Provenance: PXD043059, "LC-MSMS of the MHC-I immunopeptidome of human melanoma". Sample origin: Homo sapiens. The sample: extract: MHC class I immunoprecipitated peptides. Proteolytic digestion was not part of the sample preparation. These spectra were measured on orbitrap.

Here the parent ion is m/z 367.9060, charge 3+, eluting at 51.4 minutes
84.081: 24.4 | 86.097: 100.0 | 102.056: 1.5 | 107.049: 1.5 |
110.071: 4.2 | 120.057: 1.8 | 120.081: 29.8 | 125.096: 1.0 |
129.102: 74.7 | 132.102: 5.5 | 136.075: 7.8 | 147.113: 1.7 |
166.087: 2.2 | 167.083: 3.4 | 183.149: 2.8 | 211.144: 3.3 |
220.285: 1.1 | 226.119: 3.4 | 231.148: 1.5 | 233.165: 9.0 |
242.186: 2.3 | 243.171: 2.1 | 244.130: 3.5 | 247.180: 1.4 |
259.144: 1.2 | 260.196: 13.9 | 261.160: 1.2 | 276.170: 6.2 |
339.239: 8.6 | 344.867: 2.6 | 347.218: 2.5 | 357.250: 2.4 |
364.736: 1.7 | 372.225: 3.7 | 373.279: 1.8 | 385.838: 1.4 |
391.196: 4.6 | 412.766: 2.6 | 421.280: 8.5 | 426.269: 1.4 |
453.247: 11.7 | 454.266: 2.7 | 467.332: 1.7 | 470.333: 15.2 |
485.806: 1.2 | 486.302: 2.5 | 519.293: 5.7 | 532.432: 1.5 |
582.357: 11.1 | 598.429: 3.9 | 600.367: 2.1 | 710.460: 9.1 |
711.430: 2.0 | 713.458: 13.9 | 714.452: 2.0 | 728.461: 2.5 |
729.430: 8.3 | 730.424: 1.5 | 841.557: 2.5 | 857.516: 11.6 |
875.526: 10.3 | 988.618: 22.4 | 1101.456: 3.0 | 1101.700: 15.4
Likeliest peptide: KFDKLPIKI [65%]; IFKDKPIKL [25%]
More than one peptide fits the precursor and some of the fragments.
Peak identities (first sequence):
K-NH3 immonium 84.081
L/I immonium 86.097
F immonium 120.081
y1+ 132.102
y2-H2O+ 242.186
y2-NH3+ 243.171
b2-NH3+ 259.144
y2+ 260.196
b2+ 276.170
int. KLP 339.239
y3+ 373.279
b3+ 391.196
int. DKLP 454.266
y4+ 470.333
b8++ 485.806
b4+ 519.293
b6+ 729.430
precursor+ 1101.700